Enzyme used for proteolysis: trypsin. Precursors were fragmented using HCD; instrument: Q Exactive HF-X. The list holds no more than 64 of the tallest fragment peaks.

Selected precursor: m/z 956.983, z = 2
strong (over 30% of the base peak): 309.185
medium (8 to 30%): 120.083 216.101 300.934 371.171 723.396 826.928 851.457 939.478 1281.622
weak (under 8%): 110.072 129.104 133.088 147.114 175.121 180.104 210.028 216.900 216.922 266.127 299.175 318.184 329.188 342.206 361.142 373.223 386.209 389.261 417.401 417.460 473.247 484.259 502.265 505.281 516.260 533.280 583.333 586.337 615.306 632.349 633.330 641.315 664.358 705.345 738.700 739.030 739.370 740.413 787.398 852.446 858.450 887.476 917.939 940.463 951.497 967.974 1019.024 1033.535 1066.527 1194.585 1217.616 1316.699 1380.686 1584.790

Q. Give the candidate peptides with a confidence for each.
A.
1. SQIGFVSQDSSIM(+15.99)AGTIR (very high)

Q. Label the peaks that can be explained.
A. [(175.121, "y1"), (389.261, "y3"), (664.358, "y6"), (951.497, "y9"), (1066.527, "y10"), (1194.585, "y11"), (1281.622, "y12"), (641.315, "y12++"), (1380.686, "y13"), (1584.790, "y15"), (216.101, "b2"), (329.188, "b3"), (386.209, "b4"), (533.280, "b5"), (632.349, "b6"), (1316.699, "y13-CH4SO"), (516.260, "b5-NH3"), (615.306, "b6-NH3"), (505.281, "a5"), (299.175, "int. QIG"), (318.184, "int. IGF"), (120.083, "imm F")]

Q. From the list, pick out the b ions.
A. b2, b3, b4, b5 and b6.

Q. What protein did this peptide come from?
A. Multidrug resistance ABC transporter ATP-binding and permease protein (KII88_04675, A0AB35FYR6, Leuconostoc gelidum), residues 427 to 444; number of other genes with the same peptide: 2.